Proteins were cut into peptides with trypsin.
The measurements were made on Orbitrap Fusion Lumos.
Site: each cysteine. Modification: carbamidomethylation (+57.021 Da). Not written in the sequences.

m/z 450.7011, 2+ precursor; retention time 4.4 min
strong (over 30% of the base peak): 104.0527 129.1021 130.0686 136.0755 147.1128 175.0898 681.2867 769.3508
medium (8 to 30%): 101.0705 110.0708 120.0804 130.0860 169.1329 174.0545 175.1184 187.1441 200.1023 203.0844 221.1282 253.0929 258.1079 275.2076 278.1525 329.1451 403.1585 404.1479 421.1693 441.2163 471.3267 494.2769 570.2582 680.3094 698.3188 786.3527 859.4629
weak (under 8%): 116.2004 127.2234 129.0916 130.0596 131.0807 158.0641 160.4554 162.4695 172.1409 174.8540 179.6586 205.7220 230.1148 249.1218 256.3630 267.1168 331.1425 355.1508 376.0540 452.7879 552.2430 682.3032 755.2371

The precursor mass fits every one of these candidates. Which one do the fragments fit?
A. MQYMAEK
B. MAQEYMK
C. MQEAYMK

Answer: B
b and y ions matched in the spectrum: 2 for A, 8 for B and 4 for C.

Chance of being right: 99%
Ion assignments: 129.1021: y1-H2O | 104.0527: immonium M | 769.3508: y6 | 175.0898: a2 | 147.1128: y1 | 136.0755: immonium Y | 681.2867: y5-NH3 | 130.0860: y1-NH3 | 278.1525: y2 | 441.2163: y3 | 698.3188: y5 | 329.1451: int(AQE) | 570.2582: y4 | 200.1023: int(AQ) | 258.1079: int(QE) | 680.3094: y5-H2O | 203.0844: b2 | 101.0705: immonium Q | 421.1693: int(QEY) | 403.1585: int(QEY-H2O) | 331.1425: b3 | 552.2430: y4-H2O | 230.1148: int(QE-CO)